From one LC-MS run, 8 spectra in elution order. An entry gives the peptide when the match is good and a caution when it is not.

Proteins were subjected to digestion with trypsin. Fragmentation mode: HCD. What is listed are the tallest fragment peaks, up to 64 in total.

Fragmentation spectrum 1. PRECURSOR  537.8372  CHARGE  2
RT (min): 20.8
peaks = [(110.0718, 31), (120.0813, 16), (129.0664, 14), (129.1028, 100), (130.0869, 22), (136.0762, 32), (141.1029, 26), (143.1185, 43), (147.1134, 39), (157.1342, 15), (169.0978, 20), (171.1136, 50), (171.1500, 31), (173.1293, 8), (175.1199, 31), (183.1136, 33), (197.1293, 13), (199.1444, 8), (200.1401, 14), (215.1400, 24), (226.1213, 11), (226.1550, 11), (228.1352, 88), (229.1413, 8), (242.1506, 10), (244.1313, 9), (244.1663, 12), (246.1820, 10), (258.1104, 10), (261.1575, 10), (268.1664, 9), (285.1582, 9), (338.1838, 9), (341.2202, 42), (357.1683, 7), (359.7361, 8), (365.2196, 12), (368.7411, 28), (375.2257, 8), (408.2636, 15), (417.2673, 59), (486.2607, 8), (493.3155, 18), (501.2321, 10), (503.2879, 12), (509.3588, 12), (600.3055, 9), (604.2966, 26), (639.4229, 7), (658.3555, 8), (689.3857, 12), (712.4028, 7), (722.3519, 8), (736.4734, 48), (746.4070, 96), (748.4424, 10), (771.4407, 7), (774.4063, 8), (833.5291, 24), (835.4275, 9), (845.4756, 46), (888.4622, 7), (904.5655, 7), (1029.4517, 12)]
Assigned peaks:
147.1134 → y1
244.1663 → y2
341.2202 → y3
639.4229 → y6
736.4734 → y7
368.7411 → y7^2
833.5291 → y8
417.2673 → y8^2
904.5655 → y9
171.1136 → b2
242.1506 → b3
129.1028 → y1-18
130.0869 → y1-17
226.1550 → y2-18
143.1185 → a2
268.1664 → internal VAP
365.2196 → internal VAPP
493.3155 → internal PPAVK
Call: AVAPPAVKPPK (confidence 0.99)
Modified residues: none
Chemical formula: C51H87N13O12
Calculated monoisotopic mass: 1073.6597 Da
Share of listed intensity explained: 40%
Bond coverage: 7 of 10
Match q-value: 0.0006

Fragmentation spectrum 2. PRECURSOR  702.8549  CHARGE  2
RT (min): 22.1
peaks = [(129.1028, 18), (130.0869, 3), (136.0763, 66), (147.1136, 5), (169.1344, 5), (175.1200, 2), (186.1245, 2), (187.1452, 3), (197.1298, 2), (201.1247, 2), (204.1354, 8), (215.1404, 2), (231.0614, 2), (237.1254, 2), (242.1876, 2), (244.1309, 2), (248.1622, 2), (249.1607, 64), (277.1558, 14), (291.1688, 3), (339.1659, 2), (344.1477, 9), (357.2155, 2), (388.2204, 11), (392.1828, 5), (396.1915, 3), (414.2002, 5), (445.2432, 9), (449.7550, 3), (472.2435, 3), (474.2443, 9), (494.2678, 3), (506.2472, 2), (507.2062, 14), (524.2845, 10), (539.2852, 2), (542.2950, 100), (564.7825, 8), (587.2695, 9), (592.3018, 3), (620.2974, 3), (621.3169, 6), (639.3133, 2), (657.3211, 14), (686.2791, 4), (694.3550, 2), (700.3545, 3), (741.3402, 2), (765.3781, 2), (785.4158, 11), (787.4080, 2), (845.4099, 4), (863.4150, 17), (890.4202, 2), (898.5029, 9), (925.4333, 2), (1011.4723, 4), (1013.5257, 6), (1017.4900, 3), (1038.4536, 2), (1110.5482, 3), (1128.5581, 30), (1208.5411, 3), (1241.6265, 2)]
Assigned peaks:
147.1136 → y1
204.1354 → y2
291.1688 → y3
388.2204 → y4
445.2432 → y5
542.2950 → y6
657.3211 → y7
785.4158 → y8
898.5029 → y9
449.7550 → y9^2
1013.5257 → y10
1128.5581 → y11
564.7825 → y11^2
1241.6265 → y12
621.3169 → y12^2
277.1558 → b2
392.1828 → b3
507.2062 → b4
620.2974 → b5
863.4150 → b7
1017.4900 → b9
129.1028 → y1-18
130.0869 → y1-17
186.1245 → y2-18
524.2845 → y6-18
639.3133 → y7-18
1110.5482 → y11-18
845.4099 → b7-18
249.1607 → a2
592.3018 → a5
231.0614 → internal DD
242.1876 → internal LK
244.1309 → internal KD
339.1659 → internal PGPS
344.1477 → internal IDD
357.2155 → internal DLK
396.1915 → internal PGPSG
472.2435 → internal DDLK
136.0763 → immonium Y
Call: YIDDLKDPGPSGK (confidence 0.99)
Modified residues: none
Chemical formula: C62H97N15O22
Calculated monoisotopic mass: 1403.6933 Da
Share of listed intensity explained: 86%
Bond coverage: 12 of 12
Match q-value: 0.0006

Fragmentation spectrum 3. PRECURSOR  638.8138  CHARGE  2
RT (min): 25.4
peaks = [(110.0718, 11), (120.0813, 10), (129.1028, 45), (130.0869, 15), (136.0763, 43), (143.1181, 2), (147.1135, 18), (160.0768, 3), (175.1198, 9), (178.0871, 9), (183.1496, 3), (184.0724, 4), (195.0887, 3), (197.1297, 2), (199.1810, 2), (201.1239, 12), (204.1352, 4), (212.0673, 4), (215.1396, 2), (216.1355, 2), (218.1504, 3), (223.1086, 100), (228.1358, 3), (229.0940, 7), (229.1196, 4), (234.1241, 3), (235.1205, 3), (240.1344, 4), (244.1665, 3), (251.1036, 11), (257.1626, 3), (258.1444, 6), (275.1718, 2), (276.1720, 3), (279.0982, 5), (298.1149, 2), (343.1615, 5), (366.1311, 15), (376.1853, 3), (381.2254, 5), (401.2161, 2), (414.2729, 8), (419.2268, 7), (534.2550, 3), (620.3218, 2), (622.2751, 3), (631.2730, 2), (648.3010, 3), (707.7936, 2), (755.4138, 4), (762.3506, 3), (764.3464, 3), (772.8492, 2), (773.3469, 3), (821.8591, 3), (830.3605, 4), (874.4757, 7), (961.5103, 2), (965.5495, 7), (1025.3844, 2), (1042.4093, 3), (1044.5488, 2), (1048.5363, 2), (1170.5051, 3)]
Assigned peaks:
147.1135 → y1
218.1504 → y2
414.2729 → y4
874.4757 → y8
961.5103 → y9
1048.5363 → y10
229.0940 → b2
129.1028 → y1-18
130.0869 → y1-17
201.1239 → y2-17
212.0673 → b2-17
298.1149 → b3-18
120.0813 → immonium F
Call: NNSSPDFTPVAK (confidence 0.99)
Modified residues: none
Chemical formula: C55H85N15O20
Calculated monoisotopic mass: 1275.6095 Da
Share of listed intensity explained: 28%
Bond coverage: 6 of 11
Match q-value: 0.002

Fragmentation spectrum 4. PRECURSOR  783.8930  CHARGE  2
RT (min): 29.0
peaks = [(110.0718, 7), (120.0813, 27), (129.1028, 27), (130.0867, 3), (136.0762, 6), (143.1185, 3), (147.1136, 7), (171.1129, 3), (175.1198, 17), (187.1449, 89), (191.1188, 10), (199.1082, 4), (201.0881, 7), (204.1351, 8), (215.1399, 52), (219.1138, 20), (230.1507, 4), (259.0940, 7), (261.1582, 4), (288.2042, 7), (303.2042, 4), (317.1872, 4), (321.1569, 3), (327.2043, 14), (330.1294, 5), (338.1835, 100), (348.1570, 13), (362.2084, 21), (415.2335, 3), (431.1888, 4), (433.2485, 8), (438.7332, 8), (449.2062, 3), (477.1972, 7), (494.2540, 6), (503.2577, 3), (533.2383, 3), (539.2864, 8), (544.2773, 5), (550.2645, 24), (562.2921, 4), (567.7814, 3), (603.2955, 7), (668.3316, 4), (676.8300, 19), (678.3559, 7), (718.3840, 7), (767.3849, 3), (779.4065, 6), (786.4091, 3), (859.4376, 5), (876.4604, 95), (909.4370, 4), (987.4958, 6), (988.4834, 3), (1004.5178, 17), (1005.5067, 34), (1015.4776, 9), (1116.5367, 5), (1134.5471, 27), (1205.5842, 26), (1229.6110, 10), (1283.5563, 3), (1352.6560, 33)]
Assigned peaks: no ion series assigned
Call: no peptide assigned

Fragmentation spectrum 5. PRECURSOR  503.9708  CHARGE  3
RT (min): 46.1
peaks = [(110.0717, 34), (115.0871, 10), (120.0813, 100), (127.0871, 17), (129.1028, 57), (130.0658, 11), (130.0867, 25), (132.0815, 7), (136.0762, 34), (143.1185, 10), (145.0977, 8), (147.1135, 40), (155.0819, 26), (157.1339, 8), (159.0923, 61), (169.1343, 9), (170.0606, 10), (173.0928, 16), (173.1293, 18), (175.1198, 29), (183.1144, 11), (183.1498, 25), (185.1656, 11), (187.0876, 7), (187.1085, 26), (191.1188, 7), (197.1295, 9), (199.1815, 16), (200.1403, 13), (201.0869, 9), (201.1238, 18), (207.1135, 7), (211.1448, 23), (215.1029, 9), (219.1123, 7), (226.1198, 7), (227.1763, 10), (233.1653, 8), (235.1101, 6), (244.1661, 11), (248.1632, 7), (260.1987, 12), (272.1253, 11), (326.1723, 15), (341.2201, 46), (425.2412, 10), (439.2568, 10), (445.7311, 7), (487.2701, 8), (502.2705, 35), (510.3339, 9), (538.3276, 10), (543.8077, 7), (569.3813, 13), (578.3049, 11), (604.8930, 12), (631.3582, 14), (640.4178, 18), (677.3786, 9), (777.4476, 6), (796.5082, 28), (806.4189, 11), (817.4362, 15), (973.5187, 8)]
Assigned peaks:
147.1135 → y1
631.3582 → y7
817.4362 → y8
973.5187 → y10
487.2701 → y10^2
543.8077 → y11^2
197.1295 → b2
129.1028 → y1-18
130.0867 → y1-17
187.1085 → y2-17
169.1343 → a2
159.0923 → immonium W
Call: VPLILGVWGGKGQGK picked at isotope +1 (confidence 0.90)
Modified residues: none
Chemical formula: C71H117N19O17
Calculated monoisotopic mass: 1507.8875 Da
Share of listed intensity explained: 25%
Bond coverage: 6 of 14
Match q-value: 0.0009

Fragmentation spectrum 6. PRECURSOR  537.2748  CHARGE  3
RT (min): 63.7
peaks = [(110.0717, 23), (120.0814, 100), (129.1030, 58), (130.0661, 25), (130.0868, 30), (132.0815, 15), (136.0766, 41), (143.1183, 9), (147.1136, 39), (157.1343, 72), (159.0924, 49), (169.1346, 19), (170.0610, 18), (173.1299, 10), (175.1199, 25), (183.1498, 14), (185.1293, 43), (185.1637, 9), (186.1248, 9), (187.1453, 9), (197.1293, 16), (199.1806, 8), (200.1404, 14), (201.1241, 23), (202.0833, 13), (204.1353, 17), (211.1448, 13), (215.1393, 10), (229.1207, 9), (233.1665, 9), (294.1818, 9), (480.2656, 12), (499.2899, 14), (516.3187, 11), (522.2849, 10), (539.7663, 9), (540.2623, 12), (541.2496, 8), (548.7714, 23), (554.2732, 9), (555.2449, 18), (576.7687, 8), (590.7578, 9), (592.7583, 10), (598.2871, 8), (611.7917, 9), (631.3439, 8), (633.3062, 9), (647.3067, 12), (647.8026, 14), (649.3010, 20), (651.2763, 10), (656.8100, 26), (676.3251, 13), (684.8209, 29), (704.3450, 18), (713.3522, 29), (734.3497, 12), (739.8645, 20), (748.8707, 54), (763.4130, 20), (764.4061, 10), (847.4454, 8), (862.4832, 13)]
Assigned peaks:
147.1136 → y1
204.1353 → y2
516.3187 → y5
548.7714 → y10^2
656.8100 → y12^2
713.3522 → y13^2
748.8707 → y14^2
185.1293 → b2
129.1030 → y1-18
130.0868 → y1-17
186.1248 → y2-18
499.2899 → y5-17
651.2763 → y6-18
539.7663 → y10-18^2
540.2623 → y10-17^2
647.8026 → y12-18^2
704.3450 → y13-18^2
739.8645 → y14-18^2
157.1343 → a2
Call: IALTDNSIIDQALGK and a calcium ion in place of two protons (+37.947 Da), position not fixed by the fragments (confidence 0.90)

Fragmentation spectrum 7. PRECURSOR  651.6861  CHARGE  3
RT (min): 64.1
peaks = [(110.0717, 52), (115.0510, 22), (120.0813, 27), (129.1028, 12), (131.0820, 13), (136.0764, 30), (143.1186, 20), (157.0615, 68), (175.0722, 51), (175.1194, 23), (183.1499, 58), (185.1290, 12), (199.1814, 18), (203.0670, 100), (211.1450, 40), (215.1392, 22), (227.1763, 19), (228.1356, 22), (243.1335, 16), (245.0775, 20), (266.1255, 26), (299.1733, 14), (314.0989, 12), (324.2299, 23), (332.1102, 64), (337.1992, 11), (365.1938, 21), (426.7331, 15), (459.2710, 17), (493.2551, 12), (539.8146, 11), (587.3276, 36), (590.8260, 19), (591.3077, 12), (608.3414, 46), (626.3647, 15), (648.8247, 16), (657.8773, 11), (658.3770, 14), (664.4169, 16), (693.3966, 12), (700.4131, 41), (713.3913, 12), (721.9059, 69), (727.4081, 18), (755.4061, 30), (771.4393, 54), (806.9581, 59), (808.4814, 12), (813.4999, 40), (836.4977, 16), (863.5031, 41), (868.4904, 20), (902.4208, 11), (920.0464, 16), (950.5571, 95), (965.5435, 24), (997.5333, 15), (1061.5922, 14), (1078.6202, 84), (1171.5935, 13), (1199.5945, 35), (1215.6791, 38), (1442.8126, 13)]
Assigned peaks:
175.1194 → y1
700.4131 → y6
657.8773 → y13^2
1442.8126 → y14
721.9059 → y14^2
185.1290 → b2
299.1733 → b4
713.3913 → y14-17^2
658.3770 → y13^2 iso1
Call: ALGGGGPQRGTAAASAANLRR picked at isotope +1 (confidence 0.30) / QLGLEHVEVLPVFDGAAR picked at isotope +3 (confidence 0.05)
The fragments do not clearly separate these candidates.

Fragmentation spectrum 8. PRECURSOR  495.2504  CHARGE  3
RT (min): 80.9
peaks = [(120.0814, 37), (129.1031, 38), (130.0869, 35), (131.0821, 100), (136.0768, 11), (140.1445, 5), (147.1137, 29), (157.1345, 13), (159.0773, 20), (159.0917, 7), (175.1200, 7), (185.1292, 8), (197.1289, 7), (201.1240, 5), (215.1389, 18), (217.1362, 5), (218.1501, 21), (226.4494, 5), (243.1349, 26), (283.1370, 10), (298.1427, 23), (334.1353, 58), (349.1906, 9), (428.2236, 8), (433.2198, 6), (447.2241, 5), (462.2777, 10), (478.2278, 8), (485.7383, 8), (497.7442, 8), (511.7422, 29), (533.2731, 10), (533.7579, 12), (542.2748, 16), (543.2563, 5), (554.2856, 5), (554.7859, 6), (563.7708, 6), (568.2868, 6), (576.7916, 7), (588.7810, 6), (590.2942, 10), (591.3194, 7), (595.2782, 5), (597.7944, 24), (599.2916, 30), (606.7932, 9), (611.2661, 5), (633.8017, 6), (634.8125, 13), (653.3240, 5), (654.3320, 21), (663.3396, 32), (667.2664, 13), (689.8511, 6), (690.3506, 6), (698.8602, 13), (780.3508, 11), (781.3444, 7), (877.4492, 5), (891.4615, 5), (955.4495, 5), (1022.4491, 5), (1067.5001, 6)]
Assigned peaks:
147.1137 → y1
218.1501 → y2
349.1906 → y3
462.2777 → y4
591.3194 → y5
485.7383 → y8^2
542.2748 → y9^2
606.7932 → y10^2
663.3396 → y11^2
698.8602 → y12^2
159.0773 → b2
667.2664 → b6
780.3508 → b7
129.1031 → y1-18
130.0869 → y1-17
201.1240 → y2-17
533.2731 → y9-18^2
533.7579 → y9-17^2
597.7944 → y10-18^2
654.3320 → y11-18^2
689.8511 → y12-18^2
690.3506 → y12-17^2
131.0821 → a2
157.1345 → internal AL-28
185.1292 → internal AL
215.1389 → internal LE-28
243.1349 → internal LE
Call: SALELDLLELMAK, carrying a calcium ion in place of two protons (+37.947 Da) at an undetermined site (confidence 0.90)